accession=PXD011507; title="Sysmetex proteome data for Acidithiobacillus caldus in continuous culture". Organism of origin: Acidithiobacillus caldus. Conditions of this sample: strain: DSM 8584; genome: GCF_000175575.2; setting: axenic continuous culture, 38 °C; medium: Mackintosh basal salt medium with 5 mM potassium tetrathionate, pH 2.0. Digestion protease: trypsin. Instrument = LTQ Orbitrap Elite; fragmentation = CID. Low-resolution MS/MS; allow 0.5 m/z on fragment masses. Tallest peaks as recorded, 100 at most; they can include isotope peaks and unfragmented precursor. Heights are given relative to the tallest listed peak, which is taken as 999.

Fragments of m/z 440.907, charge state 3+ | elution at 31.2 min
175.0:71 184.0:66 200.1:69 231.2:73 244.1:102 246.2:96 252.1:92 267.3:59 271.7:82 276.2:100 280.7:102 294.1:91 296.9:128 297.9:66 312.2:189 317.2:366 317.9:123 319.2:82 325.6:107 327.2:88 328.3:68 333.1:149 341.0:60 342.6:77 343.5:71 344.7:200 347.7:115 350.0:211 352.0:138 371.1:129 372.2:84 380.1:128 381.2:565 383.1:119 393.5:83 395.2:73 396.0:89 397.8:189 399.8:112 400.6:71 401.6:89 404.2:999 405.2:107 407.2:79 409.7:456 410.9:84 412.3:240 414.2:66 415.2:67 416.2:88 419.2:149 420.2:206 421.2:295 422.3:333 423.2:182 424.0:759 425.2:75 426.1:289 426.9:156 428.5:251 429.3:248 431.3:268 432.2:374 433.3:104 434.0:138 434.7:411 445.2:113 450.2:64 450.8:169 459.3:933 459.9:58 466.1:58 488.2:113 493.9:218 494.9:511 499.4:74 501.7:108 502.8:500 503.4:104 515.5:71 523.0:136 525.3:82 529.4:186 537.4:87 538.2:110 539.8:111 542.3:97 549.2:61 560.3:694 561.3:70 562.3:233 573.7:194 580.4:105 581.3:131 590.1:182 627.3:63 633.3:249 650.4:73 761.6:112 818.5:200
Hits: {"RYLEAQGVSAAR": "99%"}
Modifications: none | Theoretical neutral mass: 1319.6946 Da | Share of listed intensity explained: 33% | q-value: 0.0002 | Species: Acidithiobacillus caldus | Measured neutral mass: 1319.699 Da
Ion assignments:
175.0,y1
246.2,y2
280.7,y6^2
317.2,y3
344.7,y7^2
381.2,b6^2
404.2,y4
409.7,b7^2
415.2,b3-18
416.2,b3-17
459.3,b8^2
502.8,b9^2
560.3,y6
561.3,y6+i
562.3,b4
633.3,b5
818.5,b7